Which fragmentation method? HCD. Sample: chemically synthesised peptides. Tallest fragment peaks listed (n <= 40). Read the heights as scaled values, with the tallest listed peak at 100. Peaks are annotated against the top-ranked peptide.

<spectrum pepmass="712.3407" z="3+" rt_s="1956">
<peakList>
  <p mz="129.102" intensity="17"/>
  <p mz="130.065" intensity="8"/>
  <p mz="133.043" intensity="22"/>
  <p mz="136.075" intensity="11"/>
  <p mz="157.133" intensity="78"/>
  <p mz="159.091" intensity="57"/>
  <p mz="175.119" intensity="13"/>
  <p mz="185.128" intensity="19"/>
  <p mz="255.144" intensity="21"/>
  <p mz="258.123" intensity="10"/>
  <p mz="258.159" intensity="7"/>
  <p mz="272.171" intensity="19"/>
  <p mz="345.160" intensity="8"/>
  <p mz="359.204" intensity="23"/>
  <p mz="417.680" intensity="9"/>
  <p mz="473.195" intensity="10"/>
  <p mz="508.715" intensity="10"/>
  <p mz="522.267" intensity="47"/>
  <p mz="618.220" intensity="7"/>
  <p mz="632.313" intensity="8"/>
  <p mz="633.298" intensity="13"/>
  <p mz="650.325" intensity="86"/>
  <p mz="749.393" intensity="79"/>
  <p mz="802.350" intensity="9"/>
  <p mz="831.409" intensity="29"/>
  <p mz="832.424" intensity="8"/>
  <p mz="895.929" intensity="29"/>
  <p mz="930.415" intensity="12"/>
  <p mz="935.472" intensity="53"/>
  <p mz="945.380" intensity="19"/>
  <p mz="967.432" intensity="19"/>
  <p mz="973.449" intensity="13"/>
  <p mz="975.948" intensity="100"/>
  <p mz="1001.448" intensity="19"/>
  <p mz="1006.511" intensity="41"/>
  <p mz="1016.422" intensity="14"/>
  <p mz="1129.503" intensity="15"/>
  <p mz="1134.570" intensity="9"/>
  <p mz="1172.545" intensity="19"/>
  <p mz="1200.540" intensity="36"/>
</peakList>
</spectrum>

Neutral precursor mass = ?
It is 2134.000 Da, since (m/z − 1.00728) × 3 gives that value.

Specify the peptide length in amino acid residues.
Peptide length = 18 residues.

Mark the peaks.
975.948 → y16^2
650.325 → y5
749.393 → y6
157.133 → a2
159.091 → imm W
935.472 → y7
522.267 → y4
1006.511 → y8
1200.540 → b11
831.409 → y14^2
895.929 → y15^2
359.204 → y3
133.043 → imm C(cam)
255.144 → y2-NH3
272.171 → y2
1172.545 → a11
185.128 → b2
1001.448 → b9
967.432 → y16-NH3^2
1129.503 → b10
633.298 → y5-NH3
973.449 → a9
175.119 → y1
930.415 → b8
136.075 → imm Y
258.123 → int. AW
802.350 → b7
1134.570 → y9
345.160 → b3
632.313 → y5-H2O

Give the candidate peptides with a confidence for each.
{"AIC[Carbamidomethyl]EGRDQAQAWVQYSPR": "99%"}

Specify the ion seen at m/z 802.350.
Ion b7 is the peak at m/z 802.350: the first 7 residues (AICEGRD), charge 1+.

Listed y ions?
y1, y2, y3, y4, y5, y6, y7, y8, y9, y14, y15 and y16.

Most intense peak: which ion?
The peak at m/z 975.948 belongs to y16^2, i.e. the last 16 residues (CEGRDQAQAWVQYSPR), charge 2+.